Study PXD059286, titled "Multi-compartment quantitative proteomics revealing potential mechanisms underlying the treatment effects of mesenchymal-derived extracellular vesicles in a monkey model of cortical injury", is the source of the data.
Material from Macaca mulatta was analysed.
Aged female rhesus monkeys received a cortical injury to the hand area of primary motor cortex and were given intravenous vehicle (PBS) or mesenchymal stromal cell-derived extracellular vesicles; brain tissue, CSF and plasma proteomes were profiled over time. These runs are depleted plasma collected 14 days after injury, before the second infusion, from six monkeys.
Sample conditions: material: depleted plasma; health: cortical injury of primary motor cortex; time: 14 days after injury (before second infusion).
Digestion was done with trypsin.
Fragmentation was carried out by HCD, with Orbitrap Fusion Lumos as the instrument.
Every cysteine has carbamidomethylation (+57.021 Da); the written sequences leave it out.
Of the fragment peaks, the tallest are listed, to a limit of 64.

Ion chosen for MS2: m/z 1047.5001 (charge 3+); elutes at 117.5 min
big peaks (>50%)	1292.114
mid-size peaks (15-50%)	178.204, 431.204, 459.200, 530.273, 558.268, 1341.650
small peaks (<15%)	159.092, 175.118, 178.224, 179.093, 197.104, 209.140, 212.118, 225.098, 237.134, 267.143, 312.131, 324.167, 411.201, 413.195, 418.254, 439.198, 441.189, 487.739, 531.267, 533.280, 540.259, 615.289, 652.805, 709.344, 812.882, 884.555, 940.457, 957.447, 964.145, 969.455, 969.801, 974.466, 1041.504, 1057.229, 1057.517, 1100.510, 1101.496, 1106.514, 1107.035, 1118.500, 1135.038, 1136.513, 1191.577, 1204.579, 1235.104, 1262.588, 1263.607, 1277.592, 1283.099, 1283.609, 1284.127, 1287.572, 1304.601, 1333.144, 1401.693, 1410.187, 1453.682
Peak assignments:
159.092  imm. W
175.118  y1
197.104  int(SH-CO)
209.140  int(HV-CO)
225.098  int(SH)
237.134  int(HV)
267.143  y4 2+
312.131  int(SSH)
324.167  int(SHV)
411.201  int(SSHV)
418.254  y3
431.204  a4
439.198  int(QFY)
441.189  b4-H2O
459.200  b4
487.739  y9 2+
530.273  a5
533.280  y4
540.259  b5-H2O
558.268  b5
615.289  b6
652.805  y12 2+
709.344  y13 2+
812.882  b15 2+
940.457  y26 3+
957.447  y9-NH3
974.466  y9
1041.504  p-H2O 3+
1057.517  b11
1100.510  y11-H2O
1101.496  y11-NH3
1106.514  y19 2+
1135.038  y20 2+
1191.577  y21 2+
1204.579  b12
1235.104  y22 2+
1263.607  y23 2+
1283.099  y24-H2O 2+
1283.609  y24-NH3 2+
1287.572  y12-NH3
1292.114  y24 2+
1304.601  y12
1333.144  y25-NH3 2+
1341.650  y25 2+
1410.187  y26 2+
1453.682  y27 2+
First choice: FSSHVGGSLGQFYQEVLWGSPAASDDSRR
Conf.: near certain
Could also be: nothing close
Modified residues: none | Molecular formula: C138H202N40O45 | Monoisotopic mass: 3139.4748 Da | Backbone bonds with an ion: 18 of 28 | Observed mass: 3139.478 Da